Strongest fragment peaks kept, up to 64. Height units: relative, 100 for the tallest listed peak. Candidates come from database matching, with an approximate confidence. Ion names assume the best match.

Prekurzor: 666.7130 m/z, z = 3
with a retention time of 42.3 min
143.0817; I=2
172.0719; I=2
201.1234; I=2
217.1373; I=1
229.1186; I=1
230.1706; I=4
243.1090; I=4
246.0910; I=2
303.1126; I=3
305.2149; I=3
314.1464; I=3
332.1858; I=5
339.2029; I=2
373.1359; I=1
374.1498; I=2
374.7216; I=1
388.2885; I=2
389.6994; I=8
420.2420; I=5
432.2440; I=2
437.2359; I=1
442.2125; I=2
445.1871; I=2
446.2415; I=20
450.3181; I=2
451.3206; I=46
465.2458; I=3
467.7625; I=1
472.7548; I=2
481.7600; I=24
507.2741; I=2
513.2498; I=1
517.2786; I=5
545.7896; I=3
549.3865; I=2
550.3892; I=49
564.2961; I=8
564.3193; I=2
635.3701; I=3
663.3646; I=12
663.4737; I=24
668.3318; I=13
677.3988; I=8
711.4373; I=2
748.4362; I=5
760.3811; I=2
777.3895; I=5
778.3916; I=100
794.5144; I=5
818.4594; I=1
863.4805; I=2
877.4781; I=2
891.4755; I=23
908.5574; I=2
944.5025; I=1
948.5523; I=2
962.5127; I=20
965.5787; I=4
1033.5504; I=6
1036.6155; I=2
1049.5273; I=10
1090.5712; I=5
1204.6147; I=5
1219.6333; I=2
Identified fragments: 451.3206 -> y_1; 550.3892 -> y_2; 663.4737 -> y_3; 794.5144 -> y_4; 908.5574 -> y_5; 965.5787 -> y_6; 1036.6155 -> y_7; 420.2420 -> b_1; 507.2741 -> b_2; 564.2961 -> b_3; 663.3646 -> b_4; 778.3916 -> b_5; 891.4755 -> b_6; 962.5127 -> b_7; 1033.5504 -> b_8; 1090.5712 -> b_9; 1204.6147 -> b_10; 948.5523 -> y_6-NH3; 760.3811 -> b_5-H2O; 944.5025 -> b_7-H2O; 635.3701 -> a_4; 863.4805 -> a_6; 143.0817 -> int AA; 172.0719 -> int GN; 201.1234 -> int DI-CO; 229.1186 -> int DI; 243.1090 -> int AGN; 246.0910 -> int NM; 303.1126 -> int GNM; 314.1464 -> int AAGN; 374.1498 -> int AGNM; 305.2149 -> cleaved tag
Call: [TMTpro]-DSGVDIAAGNMLVK[TMTpro] (secure)
Formula: C74[13C]14H150N18[15N]4O27S
Theoretical neutral mass: 1997.1113 Da
Bond coverage: 13 of 13
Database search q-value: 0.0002
Taxon: Mus musculus
Precursor neutral mass: 1997.117 Da

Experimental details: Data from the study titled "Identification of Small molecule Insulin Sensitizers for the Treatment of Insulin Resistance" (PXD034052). The sample material stems from Mus musculus. Sample details: multiplex: pooled TMTpro-16plex channels of mixed experimental conditions. The protein sample was treated with trypsin for digestion. Fragmentation: HCD; instrument: Orbitrap Eclipse.